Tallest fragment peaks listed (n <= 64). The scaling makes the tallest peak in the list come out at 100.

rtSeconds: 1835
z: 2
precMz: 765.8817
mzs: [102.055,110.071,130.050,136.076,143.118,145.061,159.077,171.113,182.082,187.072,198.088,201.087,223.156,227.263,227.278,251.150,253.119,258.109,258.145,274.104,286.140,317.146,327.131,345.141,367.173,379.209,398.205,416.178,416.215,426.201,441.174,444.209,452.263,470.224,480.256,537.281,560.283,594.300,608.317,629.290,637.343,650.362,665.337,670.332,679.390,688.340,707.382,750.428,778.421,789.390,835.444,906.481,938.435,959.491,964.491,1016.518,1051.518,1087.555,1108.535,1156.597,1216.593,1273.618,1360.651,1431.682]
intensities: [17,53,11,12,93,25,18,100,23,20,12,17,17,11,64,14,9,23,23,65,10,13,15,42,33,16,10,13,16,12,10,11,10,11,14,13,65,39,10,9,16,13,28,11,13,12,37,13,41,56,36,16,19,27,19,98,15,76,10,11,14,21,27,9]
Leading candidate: VASGEAGGITQHIGAY - almost certain
Elemental formula: C66H103N19O23; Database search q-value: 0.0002; Precursor neutral mass: 1529.749 Da
Ions assigned: 102.06: E immonium, 110.07: H immonium, 136.08: Y immonium, 143.12: a2, 145.06: int SG, 159.08: int AS, 171.11: b2, 182.08: y1, 187.07: int GE, 201.09: int EA, 223.16: int HI-CO, 251.15: int HI, 253.12: y2, 258.11: int GEA, 258.15: b3, 274.10: int SGE, 345.14: int ASGE, 367.17: int TQH, 379.21: int QHI, 416.22: a5, 426.20: b5-H2O, 444.21: b5, 480.26: y9++, 560.28: y5, 629.29: b8, 688.34: y6, 789.39: y7, 959.49: y9, 1016.52: y10, 1087.56: y11, 1108.54: b12, 1216.59: y12, 1273.62: y13, 1360.65: y14, 1431.68: y15

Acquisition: Digestion enzyme: trypsin. These are HCD spectra.